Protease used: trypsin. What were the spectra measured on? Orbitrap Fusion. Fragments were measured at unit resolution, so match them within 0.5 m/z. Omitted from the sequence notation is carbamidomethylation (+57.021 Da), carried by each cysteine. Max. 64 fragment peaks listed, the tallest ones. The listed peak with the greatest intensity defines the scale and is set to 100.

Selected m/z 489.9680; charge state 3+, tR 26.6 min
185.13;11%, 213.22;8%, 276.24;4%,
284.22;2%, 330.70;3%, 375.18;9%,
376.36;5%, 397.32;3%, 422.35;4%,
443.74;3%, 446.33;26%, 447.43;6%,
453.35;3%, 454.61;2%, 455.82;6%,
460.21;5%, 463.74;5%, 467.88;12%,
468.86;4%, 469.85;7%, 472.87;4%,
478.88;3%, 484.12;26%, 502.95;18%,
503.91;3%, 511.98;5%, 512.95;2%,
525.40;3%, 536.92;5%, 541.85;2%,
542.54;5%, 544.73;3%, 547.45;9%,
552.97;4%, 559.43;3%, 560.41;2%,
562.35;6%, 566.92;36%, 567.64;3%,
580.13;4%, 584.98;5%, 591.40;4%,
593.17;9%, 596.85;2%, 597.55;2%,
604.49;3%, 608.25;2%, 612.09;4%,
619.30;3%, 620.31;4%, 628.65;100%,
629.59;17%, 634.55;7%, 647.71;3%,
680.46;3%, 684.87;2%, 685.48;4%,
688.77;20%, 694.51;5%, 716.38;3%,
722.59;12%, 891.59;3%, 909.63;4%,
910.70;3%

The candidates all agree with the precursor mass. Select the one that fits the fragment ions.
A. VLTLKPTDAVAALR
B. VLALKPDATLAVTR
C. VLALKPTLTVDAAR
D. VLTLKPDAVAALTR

VLALKPDATLAVTR, listed as B. How many b and y ions does each candidate match? 5 for A, 17 for B, 10 for C and 8 for D.

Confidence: 0.99
Matched peaks:
y2: 276.24
y3: 375.18
y4: 446.33
y5: 559.43
y11++: 593.17
y12++: 628.65
b2: 213.22
b3: 284.22
b4: 397.32
b5: 525.40
b9: 909.63
b11++: 547.45
b6-H2O: 604.49
b10-H2O++: 502.95
a2: 185.13
precursor-H2O+++: 484.12
y4 isotope: 447.43
b9 isotope: 910.70